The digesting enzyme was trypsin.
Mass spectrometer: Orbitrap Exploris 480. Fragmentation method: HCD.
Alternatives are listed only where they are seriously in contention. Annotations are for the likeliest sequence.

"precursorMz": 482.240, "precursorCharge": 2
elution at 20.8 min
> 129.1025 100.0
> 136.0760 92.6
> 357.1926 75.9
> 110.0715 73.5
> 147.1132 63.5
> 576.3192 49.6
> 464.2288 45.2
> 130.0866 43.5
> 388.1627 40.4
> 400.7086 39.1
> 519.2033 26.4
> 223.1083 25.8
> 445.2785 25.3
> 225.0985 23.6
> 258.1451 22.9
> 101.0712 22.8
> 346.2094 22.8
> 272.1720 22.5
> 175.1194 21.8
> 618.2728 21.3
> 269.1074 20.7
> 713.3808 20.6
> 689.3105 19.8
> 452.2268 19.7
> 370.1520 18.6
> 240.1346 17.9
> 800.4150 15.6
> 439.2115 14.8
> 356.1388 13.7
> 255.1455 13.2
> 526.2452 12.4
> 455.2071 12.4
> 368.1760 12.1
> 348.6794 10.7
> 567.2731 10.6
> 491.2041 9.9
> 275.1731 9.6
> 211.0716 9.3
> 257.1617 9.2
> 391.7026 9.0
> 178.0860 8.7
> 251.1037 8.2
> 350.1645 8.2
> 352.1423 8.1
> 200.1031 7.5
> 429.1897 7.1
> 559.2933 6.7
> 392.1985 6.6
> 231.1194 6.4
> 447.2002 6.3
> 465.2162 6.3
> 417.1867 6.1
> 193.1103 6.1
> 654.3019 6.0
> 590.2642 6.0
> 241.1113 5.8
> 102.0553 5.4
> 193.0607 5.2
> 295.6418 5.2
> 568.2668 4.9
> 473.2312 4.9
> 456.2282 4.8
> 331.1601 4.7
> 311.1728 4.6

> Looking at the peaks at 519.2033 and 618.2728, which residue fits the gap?
Taking the difference yields 99.0695, in agreement with valine (V), residue mass 99.0684.

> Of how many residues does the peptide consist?
Its length is 8 residues.

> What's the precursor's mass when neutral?
In daltons, 962.465, from (m/z − 1.00728) × 2.

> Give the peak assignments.
101.0712 -> Imm-Q, 110.0715 -> Imm-H, 129.1025 -> y(1)-H2O, 130.0866 -> y(1)-NH3, 136.0760 -> Imm-Y, 147.1132 -> y(1), 200.1031 -> internal AQ, 223.1083 -> a(2), 225.0985 -> internal SH, 241.1113 -> internal HM-CO, 251.1037 -> b(2), 257.1617 -> y(2)-H2O, 258.1451 -> y(2)-NH3, 269.1074 -> internal HM, 275.1731 -> y(2), 346.2094 -> y(3), 348.6794 -> y(6)-NH3²⁺, 356.1388 -> internal SHM, 357.1926 -> y(6)²⁺, 368.1760 -> internal HMV, 370.1520 -> b(3)-H2O, 388.1627 -> b(3), 391.7026 -> y(7)-H2O²⁺, 392.1985 -> y(7)-NH3²⁺, 400.7086 -> y(7)²⁺, 439.2115 -> internal HMVA, 445.2785 -> y(4), 455.2071 -> internal SHMV, 473.2312 -> precursor-H2O²⁺, 519.2033 -> b(4), 559.2933 -> y(5)-NH3, 576.3192 -> y(5), 618.2728 -> b(5), 689.3105 -> b(6), 713.3808 -> y(6), 800.4150 -> y(7)

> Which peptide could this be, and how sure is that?
YSHMVAQK
Confidence: near certain
Other possibilities: none

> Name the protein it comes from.
chitinase (chiB4, Q8WR52), residues 114 to 121 (other genes whose proteins hold it: 3).

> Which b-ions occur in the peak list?
b2, b3, b4, b5 and b6.